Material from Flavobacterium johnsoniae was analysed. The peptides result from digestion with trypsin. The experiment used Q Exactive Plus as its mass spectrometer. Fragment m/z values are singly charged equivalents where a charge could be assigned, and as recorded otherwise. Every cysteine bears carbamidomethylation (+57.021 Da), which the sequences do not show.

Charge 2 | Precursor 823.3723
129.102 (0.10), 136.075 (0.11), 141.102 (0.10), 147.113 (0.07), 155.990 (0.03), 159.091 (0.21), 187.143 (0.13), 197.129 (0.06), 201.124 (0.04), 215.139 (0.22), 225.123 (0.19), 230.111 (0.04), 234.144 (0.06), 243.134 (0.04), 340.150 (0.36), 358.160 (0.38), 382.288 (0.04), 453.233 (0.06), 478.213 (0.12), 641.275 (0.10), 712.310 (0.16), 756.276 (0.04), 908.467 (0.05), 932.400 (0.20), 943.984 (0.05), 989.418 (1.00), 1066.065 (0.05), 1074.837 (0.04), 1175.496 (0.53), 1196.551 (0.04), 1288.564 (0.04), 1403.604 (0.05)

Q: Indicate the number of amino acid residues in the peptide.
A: Peptide length = 14 residues.

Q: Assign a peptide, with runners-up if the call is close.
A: ELDLWGGYAYDESK, 0.99

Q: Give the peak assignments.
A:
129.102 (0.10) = y1-H2O, 136.075 (0.11) = immonium Y, 141.102 (0.10) = unassigned, 147.113 (0.07) = y1, 155.990 (0.03) = unassigned, 159.091 (0.21) = immonium W, 187.143 (0.13) = unassigned, 197.129 (0.06) = unassigned, 201.124 (0.04) = unassigned, 215.139 (0.22) = a2, 225.123 (0.19) = b2-H2O, 230.111 (0.04) = unassigned, 234.144 (0.06) = y2, 243.134 (0.04) = b2, 340.150 (0.36) = b3-H2O, 358.160 (0.38) = b3, 382.288 (0.04) = unassigned, 453.233 (0.06) = b4-H2O, 478.213 (0.12) = y4, 641.275 (0.10) = y5, 712.310 (0.16) = y6, 756.276 (0.04) = unassigned, 908.467 (0.05) = unassigned, 932.400 (0.20) = y8, 943.984 (0.05) = unassigned, 989.418 (1.00) = y9, 1066.065 (0.05) = unassigned, 1074.837 (0.04) = unassigned, 1175.496 (0.53) = y10, 1196.551 (0.04) = unassigned, 1288.564 (0.04) = y11, 1403.604 (0.05) = y12

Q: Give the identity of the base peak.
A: At m/z 989.418 the ion is y9, which denotes the last 9 residues (GGYAYDESK), charge 1+.

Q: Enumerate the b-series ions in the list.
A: b2 and b3.

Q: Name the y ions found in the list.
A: y1, y2, y4, y5, y6, y8, y9, y10, y11 and y12.

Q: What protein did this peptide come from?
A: DUF2911 domain-containing protein (BKM63_20295, A0A1J7BNM7), residues 126 to 139 (other genes whose proteins hold it: 1).